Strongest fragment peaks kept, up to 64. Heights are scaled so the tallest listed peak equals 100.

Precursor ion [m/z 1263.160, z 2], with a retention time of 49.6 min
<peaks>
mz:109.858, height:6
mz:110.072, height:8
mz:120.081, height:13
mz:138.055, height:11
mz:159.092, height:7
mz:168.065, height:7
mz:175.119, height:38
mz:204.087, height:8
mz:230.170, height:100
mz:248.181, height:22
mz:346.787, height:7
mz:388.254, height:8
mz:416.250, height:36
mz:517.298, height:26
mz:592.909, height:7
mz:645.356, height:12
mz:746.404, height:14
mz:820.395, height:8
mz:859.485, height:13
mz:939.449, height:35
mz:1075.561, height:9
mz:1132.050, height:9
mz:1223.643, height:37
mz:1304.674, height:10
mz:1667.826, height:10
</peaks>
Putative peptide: [+229.1629]-WTQTLSELDLAVPFC[+57.0215]VNFR
Probability: 90%
Also possible: none close
Chemical formula: C113[13C]4H178N27[15N]O32S
Monoisotopic mass: 2524.2987 Da
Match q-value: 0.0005
Source protein: Nuclear migration protein nudC (NUDC, Q9Y266)
Peak annotations:
<peaks>
mz:109.858, height:6, annotation:unknown
mz:110.072, height:8, annotation:unknown
mz:120.081, height:13, annotation:immonium F
mz:138.055, height:11, annotation:unknown
mz:159.092, height:7, annotation:immonium W
mz:168.065, height:7, annotation:unknown
mz:175.119, height:38, annotation:y1
mz:204.087, height:8, annotation:unknown
mz:230.170, height:100, annotation:intact tag
mz:248.181, height:22, annotation:unknown
mz:346.787, height:7, annotation:unknown
mz:388.254, height:8, annotation:a1
mz:416.250, height:36, annotation:b1
mz:517.298, height:26, annotation:b2
mz:592.909, height:7, annotation:unknown
mz:645.356, height:12, annotation:b3
mz:746.404, height:14, annotation:b4
mz:820.395, height:8, annotation:unknown
mz:859.485, height:13, annotation:b5
mz:939.449, height:35, annotation:y7
mz:1075.561, height:9, annotation:b7
mz:1132.050, height:9, annotation:unknown
mz:1223.643, height:37, annotation:unknown
mz:1304.674, height:10, annotation:unknown
mz:1667.826, height:10, annotation:unknown
</peaks>

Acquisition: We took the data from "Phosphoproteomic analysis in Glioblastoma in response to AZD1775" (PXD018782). The sample was obtained from Homo sapiens. Protease: trypsin. These are HCD spectra.